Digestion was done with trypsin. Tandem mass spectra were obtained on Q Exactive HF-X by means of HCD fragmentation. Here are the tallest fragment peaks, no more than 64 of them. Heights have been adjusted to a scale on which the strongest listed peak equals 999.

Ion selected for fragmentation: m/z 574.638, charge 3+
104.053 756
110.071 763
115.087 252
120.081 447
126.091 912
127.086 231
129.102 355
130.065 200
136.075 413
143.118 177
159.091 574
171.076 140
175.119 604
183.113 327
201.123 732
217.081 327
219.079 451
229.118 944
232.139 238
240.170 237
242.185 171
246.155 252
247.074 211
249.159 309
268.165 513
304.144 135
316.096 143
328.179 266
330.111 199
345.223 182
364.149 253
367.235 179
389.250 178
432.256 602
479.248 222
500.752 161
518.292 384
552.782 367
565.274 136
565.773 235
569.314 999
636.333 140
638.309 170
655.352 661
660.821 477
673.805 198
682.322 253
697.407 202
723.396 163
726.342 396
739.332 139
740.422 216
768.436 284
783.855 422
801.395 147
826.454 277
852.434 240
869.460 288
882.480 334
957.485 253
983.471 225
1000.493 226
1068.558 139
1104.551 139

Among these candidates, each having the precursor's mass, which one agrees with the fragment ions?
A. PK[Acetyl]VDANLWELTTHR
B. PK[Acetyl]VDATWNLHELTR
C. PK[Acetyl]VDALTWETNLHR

It's B: PK[Acetyl]VDATWNLHELTR. For the b and y ions, the match counts are 4 for A, 10 for B and 3 for C.

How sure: high
Peak labels:
110.071 imm. H
126.091 imm. K(ac)-NH3
143.118 imm. K(ac)
159.091 imm. W
175.119 y1
240.170 a2
268.165 b2
328.179 y5^2
367.235 b3
389.250 y3
518.292 y4
636.333 b6-H2O
655.352 y5
768.436 y6
882.480 y7
1068.558 y8